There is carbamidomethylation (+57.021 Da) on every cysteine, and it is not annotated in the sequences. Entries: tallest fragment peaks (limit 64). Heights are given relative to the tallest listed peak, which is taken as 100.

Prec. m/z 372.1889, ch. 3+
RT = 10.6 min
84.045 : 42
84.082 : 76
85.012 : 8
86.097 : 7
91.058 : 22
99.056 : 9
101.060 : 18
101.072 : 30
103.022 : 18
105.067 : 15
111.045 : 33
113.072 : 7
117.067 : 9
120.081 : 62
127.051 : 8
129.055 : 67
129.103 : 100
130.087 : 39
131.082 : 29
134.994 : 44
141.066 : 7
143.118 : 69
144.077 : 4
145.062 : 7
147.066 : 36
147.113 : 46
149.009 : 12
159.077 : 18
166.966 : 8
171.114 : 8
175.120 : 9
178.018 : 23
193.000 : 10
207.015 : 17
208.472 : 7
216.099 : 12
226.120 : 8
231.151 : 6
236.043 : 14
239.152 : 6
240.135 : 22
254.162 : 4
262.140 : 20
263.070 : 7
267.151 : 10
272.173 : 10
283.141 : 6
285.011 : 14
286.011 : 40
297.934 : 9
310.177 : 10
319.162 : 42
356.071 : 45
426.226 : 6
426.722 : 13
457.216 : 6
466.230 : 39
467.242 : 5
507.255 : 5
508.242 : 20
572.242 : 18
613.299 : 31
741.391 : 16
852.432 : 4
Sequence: TGSQKFFGDK (secure)
Formula: C50H75N13O16
Monoisotopic mass: 1113.5455 Da
Mass error: -0.5 ppm
Bonds covered: 8 of 9
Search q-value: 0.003
Observed mass: 1113.545 Da
Peak identities: 147.113 y1, 262.140 y2, 319.162 y3, 466.230 y4, 613.299 y5, 741.391 y6, 507.255 y9(2+), 159.077 b2, 129.103 y1-H2O, 130.087 y1-NH3, 852.432 y7-NH3, 426.226 y7-H2O(2+), 426.722 y7-NH3(2+), 141.066 b2-H2O, 131.082 a2, 84.045 immonium Q-NH3, 84.082 immonium K-NH3, 101.072 immonium Q, 120.081 immonium F

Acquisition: The proteins were cleaved with trypsin. Data were collected with HCD fragmentation on Q Exactive HF.